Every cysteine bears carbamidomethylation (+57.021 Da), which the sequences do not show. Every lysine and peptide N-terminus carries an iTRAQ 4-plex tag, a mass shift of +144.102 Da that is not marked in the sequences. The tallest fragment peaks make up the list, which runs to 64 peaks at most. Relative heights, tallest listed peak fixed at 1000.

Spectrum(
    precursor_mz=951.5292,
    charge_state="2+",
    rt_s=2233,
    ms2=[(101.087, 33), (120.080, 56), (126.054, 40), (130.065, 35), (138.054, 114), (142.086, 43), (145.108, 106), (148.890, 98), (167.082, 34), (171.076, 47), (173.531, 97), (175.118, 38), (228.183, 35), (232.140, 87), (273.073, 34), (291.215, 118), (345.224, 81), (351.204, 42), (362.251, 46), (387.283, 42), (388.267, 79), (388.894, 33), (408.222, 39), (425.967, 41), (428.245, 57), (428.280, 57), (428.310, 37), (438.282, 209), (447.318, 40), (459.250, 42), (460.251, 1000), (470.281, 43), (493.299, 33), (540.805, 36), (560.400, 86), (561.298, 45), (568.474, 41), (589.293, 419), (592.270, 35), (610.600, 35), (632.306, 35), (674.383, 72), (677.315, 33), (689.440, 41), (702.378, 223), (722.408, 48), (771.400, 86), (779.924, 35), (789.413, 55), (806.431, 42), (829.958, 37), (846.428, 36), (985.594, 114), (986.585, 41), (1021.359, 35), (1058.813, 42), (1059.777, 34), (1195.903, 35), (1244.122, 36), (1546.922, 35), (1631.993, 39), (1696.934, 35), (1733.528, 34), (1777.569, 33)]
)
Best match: SLDEISQPAQELKR (very high)
Modified residues: only the fixed ones
Chemical formula: C76[13C]6H140N22[15N]2O27
Precursor mass error: -1.2 ppm
Matched intensity: 52%
Bond coverage: 11 of 13
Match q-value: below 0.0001
From protein: Collagen alpha-3(VI) chain (COL6A3, P12111)
Measured neutral mass: 1901.044 Da
Residues the ladder does not order: P8-Q10
What each peak is: tag ion = 145.108 | y1 = 175.118 | b1 = 232.140 | b2 = 345.224 | y2 = 447.318 | b3 = 460.251 | y7²⁺ = 493.299 | y3 = 560.400 | a4 = 561.298 | b4 = 589.293 | a5 = 674.383 | y4 = 689.440 | b5 = 702.378 | b6-H2O = 771.400 | b6 = 789.413 | y7 = 985.594

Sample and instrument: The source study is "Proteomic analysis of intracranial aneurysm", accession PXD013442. The analysed material came from Homo sapiens. Recorded for this sample: material: brain vessel tissue; groups in itraq mix: control and three intracranial aneurysm subgroups (pooled). The proteins were cleaved with trypsin. Spectra from LTQ Orbitrap, fragmentation method HCD.